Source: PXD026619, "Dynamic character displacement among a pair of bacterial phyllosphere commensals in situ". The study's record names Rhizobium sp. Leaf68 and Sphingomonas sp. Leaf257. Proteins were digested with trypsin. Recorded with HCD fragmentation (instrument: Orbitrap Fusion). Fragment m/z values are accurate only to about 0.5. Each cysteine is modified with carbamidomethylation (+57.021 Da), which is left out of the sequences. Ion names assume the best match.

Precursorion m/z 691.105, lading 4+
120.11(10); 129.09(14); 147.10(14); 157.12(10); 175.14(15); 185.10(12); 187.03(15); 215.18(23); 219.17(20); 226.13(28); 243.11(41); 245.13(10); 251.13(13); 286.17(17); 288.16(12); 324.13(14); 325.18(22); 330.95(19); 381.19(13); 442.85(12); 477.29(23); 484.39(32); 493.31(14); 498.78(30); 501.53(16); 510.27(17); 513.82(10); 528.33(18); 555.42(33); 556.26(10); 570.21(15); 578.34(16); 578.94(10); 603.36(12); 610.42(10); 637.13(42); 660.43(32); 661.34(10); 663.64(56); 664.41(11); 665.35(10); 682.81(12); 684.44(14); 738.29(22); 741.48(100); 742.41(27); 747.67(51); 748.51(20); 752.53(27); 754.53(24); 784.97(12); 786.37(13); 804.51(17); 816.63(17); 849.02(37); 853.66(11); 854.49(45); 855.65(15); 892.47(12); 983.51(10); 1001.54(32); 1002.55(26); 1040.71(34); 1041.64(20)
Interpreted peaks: 175.14 is y1; 660.43 is y5; 330.95 is y5 2+; 1001.54 is y8; 501.53 is y8 2+; 663.64 is y11 2+; 747.67 is y13 2+; 498.78 is y13 3+; 251.13 is b2; 752.53 is b7; 513.82 is b9 2+; 578.34 is b10 2+; 157.12 is y1-H2O; 983.51 is y8-H2O; 120.11 is F immonium; 661.34 is y5 isotope
Putative peptide: HLLDEGSCNELPAPKVPEDPLKFR
Reliability: 0.99
Modified residues: only the fixed ones
Molecular formula: C122H193N33O38S
Backbone bonds with an ion: 9 of 23
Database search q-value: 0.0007